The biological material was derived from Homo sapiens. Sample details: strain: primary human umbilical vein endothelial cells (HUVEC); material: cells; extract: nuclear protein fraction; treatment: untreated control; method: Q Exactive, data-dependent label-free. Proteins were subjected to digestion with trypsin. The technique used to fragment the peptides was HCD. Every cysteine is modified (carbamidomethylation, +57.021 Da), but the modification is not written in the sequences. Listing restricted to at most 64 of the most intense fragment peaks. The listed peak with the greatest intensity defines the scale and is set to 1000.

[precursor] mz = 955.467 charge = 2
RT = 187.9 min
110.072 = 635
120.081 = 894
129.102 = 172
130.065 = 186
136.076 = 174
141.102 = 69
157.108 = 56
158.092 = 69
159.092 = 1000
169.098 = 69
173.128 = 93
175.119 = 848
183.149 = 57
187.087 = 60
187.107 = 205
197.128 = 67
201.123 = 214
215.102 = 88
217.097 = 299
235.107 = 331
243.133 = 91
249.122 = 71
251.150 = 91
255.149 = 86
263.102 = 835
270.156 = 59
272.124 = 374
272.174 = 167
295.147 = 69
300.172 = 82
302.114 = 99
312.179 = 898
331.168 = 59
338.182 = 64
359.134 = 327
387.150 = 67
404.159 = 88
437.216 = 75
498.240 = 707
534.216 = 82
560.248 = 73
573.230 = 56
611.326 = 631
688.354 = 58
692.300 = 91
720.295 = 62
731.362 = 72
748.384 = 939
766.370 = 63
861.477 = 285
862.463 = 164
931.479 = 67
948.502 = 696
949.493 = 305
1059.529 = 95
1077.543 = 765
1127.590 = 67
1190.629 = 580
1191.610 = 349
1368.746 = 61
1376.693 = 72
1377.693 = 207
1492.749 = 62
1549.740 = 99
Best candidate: FDVGDWLESIHLGEHR (confidence 0.99)
Mods: none; Calculated mass: 1908.9119 Da; From protein: SH3 and multiple ankyrin repeat domains protein 3 (SHANK3, Q9BYB0); Location: 1746-1761; Organism: Homo sapiens; Order not fixed by the main ion series: F1-D2, V3-D5, G13-E14
Fragment matches: immonium H 110.07, immonium F 120.08, y1-H2O 157.11, y1-NH3 158.09, immonium W 159.09, internal SI-CO 173.13, y1 175.12, internal DV-CO 187.11, internal SI 201.12, internal DV 215.10, a2 235.11, internal LE 243.13, internal IH 251.15, b2 263.10, internal DVG 272.12, internal WL-CO 272.17, y2-NH3 295.15, internal WL 300.17, internal DW 302.11, y2 312.18, internal SIH 338.18, internal GDW 359.13, internal DVGD 387.15, internal HLGE 437.22, y4 498.24, b5 534.22, y5 611.33, a6 692.30, b6 720.30, y6-NH3 731.36, y6 748.38, y13-NH3 2+ 766.37, y7 861.48, y8-NH3 931.48, y8 948.50, y9-H2O 1059.53, y9 1077.54, y10 1190.63, y11 1376.69